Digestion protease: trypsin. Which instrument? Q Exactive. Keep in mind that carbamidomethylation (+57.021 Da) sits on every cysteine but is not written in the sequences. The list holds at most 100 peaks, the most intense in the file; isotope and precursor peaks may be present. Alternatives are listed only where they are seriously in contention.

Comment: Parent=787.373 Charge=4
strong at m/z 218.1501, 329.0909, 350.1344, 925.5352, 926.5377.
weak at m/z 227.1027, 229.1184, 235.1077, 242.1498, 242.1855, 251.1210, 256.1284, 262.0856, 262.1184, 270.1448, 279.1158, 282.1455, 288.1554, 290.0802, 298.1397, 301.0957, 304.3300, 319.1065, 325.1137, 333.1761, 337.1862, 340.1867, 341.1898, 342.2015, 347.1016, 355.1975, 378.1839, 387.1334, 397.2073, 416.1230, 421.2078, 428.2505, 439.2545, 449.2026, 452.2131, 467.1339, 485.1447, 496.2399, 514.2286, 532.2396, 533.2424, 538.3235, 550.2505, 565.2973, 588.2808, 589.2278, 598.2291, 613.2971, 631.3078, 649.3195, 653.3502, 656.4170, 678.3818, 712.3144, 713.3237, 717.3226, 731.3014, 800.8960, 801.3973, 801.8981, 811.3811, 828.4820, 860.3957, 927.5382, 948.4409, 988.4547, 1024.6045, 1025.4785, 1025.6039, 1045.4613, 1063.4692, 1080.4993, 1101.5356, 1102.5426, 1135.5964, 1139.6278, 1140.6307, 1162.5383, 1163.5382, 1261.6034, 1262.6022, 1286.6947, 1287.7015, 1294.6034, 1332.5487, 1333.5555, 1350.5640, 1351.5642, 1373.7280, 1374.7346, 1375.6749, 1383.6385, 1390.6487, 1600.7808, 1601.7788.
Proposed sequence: EGCSSLKPTTCEPVPLEVVDHVSEYDAK
How sure: near certain, 99%
Mods: only the fixed ones
Calculated mass: 3145.4584 Da
Explained intensity: 41%
Backbone bonds with an ion: 13 of 27
Precursor neutral mass: 3145.463 Da
Residues the ladder does not order: E1-C3, S4-E12, P13-V14, P15-L16, S23-E24, A27-K28
Fragment ions: {"218.15": "y(2)", "329.09": "b(3)-H2O", "350.13": "internal YDA", "340.19": "internal PLE", "800.90": "y(14) 2+", "532.24": "y(9) 2+", "712.31": "y(6)", "1063.47": "y(9)", "801.90": "y(14) 2+ M+2", "1162.54": "y(10)", "801.40": "y(14) 2+ M+1", "1601.78": "y(14) M+1", "439.25": "internal VPLE", "713.32": "y(6) M+1", "1261.60": "y(11)", "1600.78": "y(14)", "1163.54": "y(10) M+1", "589.23": "internal PTTCE", "948.44": "y(8)", "1390.65": "y(12)", "496.24": "y(4)", "811.38": "y(7)", "347.10": "b(3)", "631.31": "y(11) 2+", "1333.56": "b(12)-H2O M+1", "428.25": "internal KPTT", "653.35": "internal PLEVVD", "333.18": "y(3)", "421.21": "y(11) 3+", "1350.56": "b(12)", "416.12": "b(4)-H2O", "1262.60": "y(11) M+1", "342.20": "internal LEV", "1332.55": "b(12)-H2O", "387.13": "internal CEP", "538.32": "internal PLEVV", "1351.56": "b(12) M+1", "319.11": "a(3)", "1045.46": "y(9)-H2O", "341.19": "internal PLE M+1"}
Likely also present: TVSFDVPPQEILTK [z=2] - b(3) 288.16, b(5) 550.25, b(6) 649.32, y(7) 828.48, y(8) 925.54, y(9) 1024.60, y(10) 1139.63, y(11) 1286.69, y(12) 1373.73